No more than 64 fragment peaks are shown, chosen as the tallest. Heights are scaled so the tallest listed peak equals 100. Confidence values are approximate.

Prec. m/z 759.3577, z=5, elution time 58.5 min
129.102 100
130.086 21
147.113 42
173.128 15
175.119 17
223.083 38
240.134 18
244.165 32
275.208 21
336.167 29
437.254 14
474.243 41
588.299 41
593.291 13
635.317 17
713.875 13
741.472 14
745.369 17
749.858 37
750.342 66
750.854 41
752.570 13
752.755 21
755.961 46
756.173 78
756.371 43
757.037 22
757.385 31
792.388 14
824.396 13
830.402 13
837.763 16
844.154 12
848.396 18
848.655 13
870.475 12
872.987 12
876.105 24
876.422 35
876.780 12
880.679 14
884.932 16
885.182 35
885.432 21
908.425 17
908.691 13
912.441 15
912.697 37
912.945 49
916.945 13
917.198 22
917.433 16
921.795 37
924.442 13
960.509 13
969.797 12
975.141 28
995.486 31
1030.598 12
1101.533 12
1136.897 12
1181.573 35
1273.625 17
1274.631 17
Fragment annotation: y1 = 147.113; y2 = 275.208; y11 2+ = 713.875; y18 3+ = 757.037; y20 3+ = 837.763; y21 3+ = 876.105; y22 3+ = 921.795; y23 3+ = 975.141; b6 = 757.385; b7 = 870.475; b14 2+ = 876.422; y1-H2O = 129.102; y1-NH3 = 130.086; b2-NH3 = 240.134; b15-H2O 2+ = 916.945; b15-NH3 2+ = 917.433; parent-NH3 5+ = 755.961
ID: KQELEEIC[+57.0215]HDLEARVEEEEERC[+57.0215]QHLQAEKK
Conf.: probable
Modifications: carbamidomethylation on C8 and carbamidomethylation on C22 | Precursor mass error: -8.5 ppm | Share of listed intensity explained: 31% | Bond coverage: 10 of 29 | From protein: Myosin-9 (MYH9, P35579) | Protein's organism: Homo sapiens

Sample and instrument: In terms of species, the sample is from Homo sapiens. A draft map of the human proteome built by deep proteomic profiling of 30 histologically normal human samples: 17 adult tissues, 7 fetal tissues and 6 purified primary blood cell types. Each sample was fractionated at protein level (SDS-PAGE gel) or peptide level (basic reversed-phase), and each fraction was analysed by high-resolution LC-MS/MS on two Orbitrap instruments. Experimental condition: clinical group: histologically normal; time: fetal; material: gut; extract: basic reversed-phase peptide fractionation; method: basic reversed-phase fractionation, LTQ Orbitrap Elite; fraction: 21. Proteins were proteolysed with trypsin. Precursors were fragmented using HCD.